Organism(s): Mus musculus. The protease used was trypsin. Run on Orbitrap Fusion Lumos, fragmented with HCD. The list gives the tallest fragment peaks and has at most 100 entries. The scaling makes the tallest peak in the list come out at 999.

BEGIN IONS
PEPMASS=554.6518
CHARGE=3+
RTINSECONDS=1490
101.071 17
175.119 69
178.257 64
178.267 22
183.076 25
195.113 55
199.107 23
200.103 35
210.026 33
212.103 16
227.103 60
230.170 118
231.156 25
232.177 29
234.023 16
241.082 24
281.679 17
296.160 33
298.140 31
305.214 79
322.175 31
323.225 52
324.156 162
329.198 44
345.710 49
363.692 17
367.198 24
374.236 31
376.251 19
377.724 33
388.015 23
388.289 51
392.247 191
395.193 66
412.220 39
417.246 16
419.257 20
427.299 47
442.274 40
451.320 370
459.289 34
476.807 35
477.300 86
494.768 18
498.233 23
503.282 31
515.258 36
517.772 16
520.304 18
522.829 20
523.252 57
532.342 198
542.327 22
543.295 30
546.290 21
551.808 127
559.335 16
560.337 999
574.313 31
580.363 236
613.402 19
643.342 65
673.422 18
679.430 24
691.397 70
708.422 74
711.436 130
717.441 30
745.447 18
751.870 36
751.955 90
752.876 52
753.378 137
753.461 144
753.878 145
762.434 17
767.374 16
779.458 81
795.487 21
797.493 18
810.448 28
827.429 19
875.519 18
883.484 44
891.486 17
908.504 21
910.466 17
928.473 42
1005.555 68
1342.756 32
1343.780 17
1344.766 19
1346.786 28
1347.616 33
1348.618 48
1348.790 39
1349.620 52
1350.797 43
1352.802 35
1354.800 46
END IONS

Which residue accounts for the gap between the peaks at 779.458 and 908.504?
A difference of 129.046 is observed; it matches glutamate (E), residue mass 129.043.

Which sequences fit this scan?
[TMTpro]-SPAPPEAQEK[TMTpro]
Estimated confidence: 99%

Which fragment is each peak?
[(101.071, "imm(Q)"), (195.113, "int. PP"), (199.107, "int. PE-CO"), (200.103, "int. AQ"), (227.103, "int. PE"), (281.679, "y2-H2O++"), (298.140, "int. PEA"), (305.214, "cleaved tag"), (324.156, "int. PPE"), (345.710, "y3-H2O++"), (392.247, "b1"), (395.193, "int. APPE"), (451.320, "y1"), (494.768, "y6-NH3++"), (503.282, "y6++"), (523.252, "int. PPEAQ"), (532.342, "a3"), (542.327, "b3-H2O"), (543.295, "y7-NH3++"), (551.808, "y7++"), (560.337, "b3"), (580.363, "y2"), (691.397, "y3-NH3"), (708.422, "y3"), (762.434, "y4-NH3"), (779.458, "y4"), (883.484, "b6"), (908.504, "y5"), (1005.555, "y6")]

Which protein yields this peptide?
Cytochrome c oxidase copper chaperone (Cox17, P56394), residues 8 to 17.

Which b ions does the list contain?
b1, b3 and b6.